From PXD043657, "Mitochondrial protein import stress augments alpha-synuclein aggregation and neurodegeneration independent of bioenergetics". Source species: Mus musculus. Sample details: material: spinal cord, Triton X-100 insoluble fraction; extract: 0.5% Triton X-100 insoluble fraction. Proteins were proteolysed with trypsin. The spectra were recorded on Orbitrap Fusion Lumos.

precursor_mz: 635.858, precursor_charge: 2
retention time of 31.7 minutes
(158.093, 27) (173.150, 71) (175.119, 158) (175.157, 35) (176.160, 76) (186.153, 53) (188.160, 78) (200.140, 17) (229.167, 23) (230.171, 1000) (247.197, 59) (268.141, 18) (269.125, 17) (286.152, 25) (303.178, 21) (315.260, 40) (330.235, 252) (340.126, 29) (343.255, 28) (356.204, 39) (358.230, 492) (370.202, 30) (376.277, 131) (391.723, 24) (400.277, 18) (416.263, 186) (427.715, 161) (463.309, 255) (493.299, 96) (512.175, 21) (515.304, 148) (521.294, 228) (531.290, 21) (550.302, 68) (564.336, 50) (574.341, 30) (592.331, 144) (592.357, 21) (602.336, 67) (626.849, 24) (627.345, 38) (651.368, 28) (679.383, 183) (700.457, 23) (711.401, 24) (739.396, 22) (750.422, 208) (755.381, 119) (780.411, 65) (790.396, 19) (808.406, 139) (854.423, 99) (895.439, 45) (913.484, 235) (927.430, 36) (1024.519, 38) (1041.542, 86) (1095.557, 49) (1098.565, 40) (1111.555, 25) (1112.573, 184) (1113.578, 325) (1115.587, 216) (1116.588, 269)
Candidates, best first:
#1 [TMT6plex]-QYASESK[TMT6plex], 0.99
Modified residues: a TMT 6/10/11-plex tag on the N-terminus and a TMT 6/10/11-plex tag on K7
Chemical formula: C50[13C]8H93N11[15N]2O18
Explained intensity: 54%
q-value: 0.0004
Observed mass: 1269.701 Da
Specificity: one end was not made by the enzyme
Order taken from the database: none
Peak labels:
| m/z | ion |
|---|---|
| 230.17 | cleaved tag |
| 330.24 | a1 |
| 358.23 | b1 |
| 376.28 | y1 |
| 463.31 | y2 |
| 493.30 | a2 |
| 521.29 | b2 |
| 564.34 | a3 |
| 574.34 | y3-H2O |
| 592.33 | b3 |
| 592.36 | y3 |
| 626.85 | parent-H2O++ |
| 627.35 | parent-NH3++ |
| 679.38 | y4 |
| 750.42 | y5 |
| 780.41 | a5 |
| 790.40 | b5-H2O |
| 808.41 | b5 |
| 895.44 | b6 |
| 913.48 | y6 |